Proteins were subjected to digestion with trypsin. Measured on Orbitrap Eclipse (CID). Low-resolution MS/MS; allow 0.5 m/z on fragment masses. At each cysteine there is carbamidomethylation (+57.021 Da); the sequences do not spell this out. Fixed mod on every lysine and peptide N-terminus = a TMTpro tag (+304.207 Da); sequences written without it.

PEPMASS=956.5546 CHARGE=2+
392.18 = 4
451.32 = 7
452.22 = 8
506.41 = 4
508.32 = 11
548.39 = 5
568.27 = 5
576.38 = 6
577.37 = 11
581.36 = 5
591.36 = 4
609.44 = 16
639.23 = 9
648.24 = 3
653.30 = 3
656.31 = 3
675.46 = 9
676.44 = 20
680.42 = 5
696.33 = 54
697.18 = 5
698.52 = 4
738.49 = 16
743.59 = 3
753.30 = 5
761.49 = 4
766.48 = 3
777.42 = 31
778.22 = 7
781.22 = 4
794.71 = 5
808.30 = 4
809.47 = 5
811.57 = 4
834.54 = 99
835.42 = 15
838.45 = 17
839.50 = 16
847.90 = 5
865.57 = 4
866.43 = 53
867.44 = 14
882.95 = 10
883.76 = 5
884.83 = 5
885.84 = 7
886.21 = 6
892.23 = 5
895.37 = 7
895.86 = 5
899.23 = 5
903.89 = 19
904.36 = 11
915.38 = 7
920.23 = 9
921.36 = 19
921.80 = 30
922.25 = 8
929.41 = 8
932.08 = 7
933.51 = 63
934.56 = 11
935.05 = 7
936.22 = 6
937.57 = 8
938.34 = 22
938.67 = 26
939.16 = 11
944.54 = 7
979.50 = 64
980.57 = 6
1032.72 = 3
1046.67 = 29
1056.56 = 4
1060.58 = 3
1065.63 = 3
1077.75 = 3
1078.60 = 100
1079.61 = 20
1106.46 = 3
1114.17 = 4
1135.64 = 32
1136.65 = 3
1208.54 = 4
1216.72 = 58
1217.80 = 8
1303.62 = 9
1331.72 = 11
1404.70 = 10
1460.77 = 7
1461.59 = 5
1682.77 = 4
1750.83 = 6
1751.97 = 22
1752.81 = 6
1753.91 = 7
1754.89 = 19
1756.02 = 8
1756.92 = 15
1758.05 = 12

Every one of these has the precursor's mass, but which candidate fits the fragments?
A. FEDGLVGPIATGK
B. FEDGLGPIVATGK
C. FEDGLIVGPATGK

The answer is C, FEDGLIVGPATGK.

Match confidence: near certain, 99%
What each peak is: 451.32 is y1 | 452.22 is b1 | 508.32 is y2 | 581.36 is b2 | 591.36 is y3-H2O | 609.44 is y3 | 680.42 is y4 | 696.33 is b3 | 697.18 is b3 M+1 | 753.30 is b4 | 777.42 is y5 | 834.54 is y6 | 835.42 is y6 M+1 | 838.45 is a5 | 866.43 is b5 | 867.44 is b5 M+1 | 933.51 is y7 | 934.56 is y7 M+1 | 979.50 is b6 | 980.57 is b6 M+1 | 1046.67 is y8 | 1060.58 is b7-H2O | 1078.60 is b7 | 1079.61 is b7 M+1 | 1135.64 is b8 | 1136.65 is b8 M+1 | 1216.72 is y10 | 1217.80 is y10 M+1 | 1303.62 is b10 | 1331.72 is y11 | 1404.70 is b11 | 1460.77 is y12 | 1461.59 is y12 M+1